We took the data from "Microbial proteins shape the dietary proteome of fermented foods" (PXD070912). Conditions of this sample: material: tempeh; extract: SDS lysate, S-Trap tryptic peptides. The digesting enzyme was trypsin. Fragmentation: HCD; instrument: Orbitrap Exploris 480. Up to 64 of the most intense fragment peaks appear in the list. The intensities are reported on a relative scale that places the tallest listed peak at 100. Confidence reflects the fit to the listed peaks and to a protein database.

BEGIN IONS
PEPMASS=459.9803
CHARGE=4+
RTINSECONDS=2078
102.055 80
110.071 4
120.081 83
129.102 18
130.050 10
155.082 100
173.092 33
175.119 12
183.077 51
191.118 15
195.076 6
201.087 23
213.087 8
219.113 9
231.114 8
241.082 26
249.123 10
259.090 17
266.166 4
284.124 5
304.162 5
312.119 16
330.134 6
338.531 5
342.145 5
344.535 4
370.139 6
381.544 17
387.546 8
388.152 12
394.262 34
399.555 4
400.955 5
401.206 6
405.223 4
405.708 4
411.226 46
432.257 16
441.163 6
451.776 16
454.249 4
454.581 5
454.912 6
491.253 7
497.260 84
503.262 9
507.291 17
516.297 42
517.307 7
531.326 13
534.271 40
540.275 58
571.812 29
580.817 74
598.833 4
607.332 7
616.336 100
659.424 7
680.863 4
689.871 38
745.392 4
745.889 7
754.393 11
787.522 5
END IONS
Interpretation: EAEEFAEEDKKVKER
Assignment confidence: near certain, 99%
Monoisotopic mass: 1835.8901 Da
Precursor mass error: +1.1 ppm
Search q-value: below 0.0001
Precursor neutral mass: 1835.892 Da
Stretches of unproven order: E1-A2
Explained peaks:
a1: 102.06
imm(F): 120.08
a2: 173.09
y1: 175.12
b2-H2O: 183.08
int FA-CO: 191.12
b2: 201.09
int FA: 219.11
int EE-H2O: 241.08
int EE: 259.09
y4 2+: 266.17
y2: 304.16
b3-H2O: 312.12
b3: 330.13
y8 3+: 344.54
y9 3+: 387.55
y6 2+: 394.26
y10 3+: 411.23
y3: 432.26
b4-H2O: 441.16
y7 2+: 451.78
y12 3+: 503.26
y8-H2O 2+: 507.29
y8 2+: 516.30
y4: 531.33
y9-H2O 2+: 571.81
y9 2+: 580.82
y10-H2O 2+: 607.33
y10 2+: 616.34
y5: 659.42
y11-H2O 2+: 680.86
y11 2+: 689.87
y12-H2O 2+: 745.39
y12-H2O 2+ iso1: 745.89
y12 2+: 754.39
y6: 787.52